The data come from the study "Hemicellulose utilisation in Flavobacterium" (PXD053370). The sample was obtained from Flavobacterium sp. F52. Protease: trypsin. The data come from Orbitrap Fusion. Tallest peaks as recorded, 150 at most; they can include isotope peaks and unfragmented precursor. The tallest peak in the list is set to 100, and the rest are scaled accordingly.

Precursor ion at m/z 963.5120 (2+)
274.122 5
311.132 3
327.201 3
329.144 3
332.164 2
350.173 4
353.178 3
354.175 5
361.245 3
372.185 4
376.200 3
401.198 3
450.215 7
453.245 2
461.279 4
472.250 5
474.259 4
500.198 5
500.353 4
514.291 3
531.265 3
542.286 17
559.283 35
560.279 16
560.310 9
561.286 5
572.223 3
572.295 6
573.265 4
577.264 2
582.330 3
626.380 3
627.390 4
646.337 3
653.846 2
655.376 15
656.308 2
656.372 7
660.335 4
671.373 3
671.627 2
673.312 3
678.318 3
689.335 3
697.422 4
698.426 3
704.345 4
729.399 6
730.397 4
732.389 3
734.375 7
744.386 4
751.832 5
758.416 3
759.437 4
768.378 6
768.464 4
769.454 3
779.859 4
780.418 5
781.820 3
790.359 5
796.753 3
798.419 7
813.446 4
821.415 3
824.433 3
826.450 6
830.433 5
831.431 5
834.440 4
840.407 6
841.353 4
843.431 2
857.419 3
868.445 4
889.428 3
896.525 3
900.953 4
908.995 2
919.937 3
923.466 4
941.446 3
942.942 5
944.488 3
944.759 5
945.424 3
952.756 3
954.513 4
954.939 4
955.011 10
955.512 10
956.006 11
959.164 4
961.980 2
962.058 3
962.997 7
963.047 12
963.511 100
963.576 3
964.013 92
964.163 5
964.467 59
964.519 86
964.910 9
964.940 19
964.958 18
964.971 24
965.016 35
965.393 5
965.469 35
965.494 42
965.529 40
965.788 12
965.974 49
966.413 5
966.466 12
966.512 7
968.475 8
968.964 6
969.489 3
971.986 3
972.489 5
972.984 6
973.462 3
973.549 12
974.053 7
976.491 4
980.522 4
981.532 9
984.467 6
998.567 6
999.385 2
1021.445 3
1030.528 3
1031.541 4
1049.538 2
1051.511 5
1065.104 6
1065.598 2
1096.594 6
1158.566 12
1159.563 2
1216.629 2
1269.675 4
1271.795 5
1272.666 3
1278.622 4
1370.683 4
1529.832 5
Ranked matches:
1. ASGGVGLIIQEATAVSPEAR, probability 90%
PTMs: none
Molecular formula: C82H140N24O29
Mass error: -6.4 ppm
Bonds covered: 9 of 19
Residues the ladder does not order: A1-V5, G6-L7, E11-A12, A14-V15, P17-R20
Annotated peaks: precursor 2+ 963.511; precursor 2+ isotope 964.013; precursor 2+ 2nd isotope 964.519; y5 559.283; b7 542.286; b8 655.376; y11 1158.566; precursor-NH3 2+ 2nd isotope 956.006; precursor-NH3 2+ 955.011; precursor-NH3 2+ isotope 955.512; y7 729.399; b12 1096.594; b5-H2O 354.175; y4 472.250; y8 830.433; y8 isotope 831.431; b5 372.185; b9 768.464; precursor-H2O 2+ 954.513; y7 isotope 730.397; int QEA-H2O 311.132; int QEA 329.144; y10 1030.528; b10 896.525; int GVGL 327.201; y11 isotope 1159.563